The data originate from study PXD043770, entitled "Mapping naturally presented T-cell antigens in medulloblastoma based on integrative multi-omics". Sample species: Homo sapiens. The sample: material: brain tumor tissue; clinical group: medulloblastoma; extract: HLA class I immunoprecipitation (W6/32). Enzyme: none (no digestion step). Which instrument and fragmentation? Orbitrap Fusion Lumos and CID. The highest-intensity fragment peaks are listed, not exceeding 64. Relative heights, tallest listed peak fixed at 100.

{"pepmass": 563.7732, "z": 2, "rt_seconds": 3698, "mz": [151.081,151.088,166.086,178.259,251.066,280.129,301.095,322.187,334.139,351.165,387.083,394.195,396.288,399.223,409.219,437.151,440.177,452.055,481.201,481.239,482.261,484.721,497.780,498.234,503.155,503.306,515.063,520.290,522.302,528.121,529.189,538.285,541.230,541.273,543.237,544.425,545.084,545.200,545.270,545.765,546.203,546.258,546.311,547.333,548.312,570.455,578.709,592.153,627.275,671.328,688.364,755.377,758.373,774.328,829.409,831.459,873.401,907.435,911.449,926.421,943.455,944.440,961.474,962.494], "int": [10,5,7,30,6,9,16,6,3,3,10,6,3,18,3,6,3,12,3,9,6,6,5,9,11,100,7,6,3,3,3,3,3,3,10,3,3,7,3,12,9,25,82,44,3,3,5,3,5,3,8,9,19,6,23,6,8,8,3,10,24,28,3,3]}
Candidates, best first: {"EELKEFANF": "very high, 99%"}
Modifications: none
Theoretical neutral mass: 1125.5342 Da
Share of listed intensity explained: 22%
Bonds covered: 6 of 8
From protein: Microtubule-actin cross-linking factor 1, isoforms 6/7 (MACF1, O94854)
Position in protein: 3145-3153
Measured neutral mass: 1125.532 Da
Order not shown by the fragments: E1-L3
Matched peaks: y1 at 166.09, y2 at 280.13, y3 at 351.17, y4 at 498.23, y5 at 627.28, y6 at 755.38, b8 at 961.47, b8^2 at 481.24, y3-17 at 334.14, y4-17 at 481.20, b4-18 at 482.26, b6-18 at 758.37, b7-18 at 829.41, b8-18 at 943.46, b8-17 at 944.44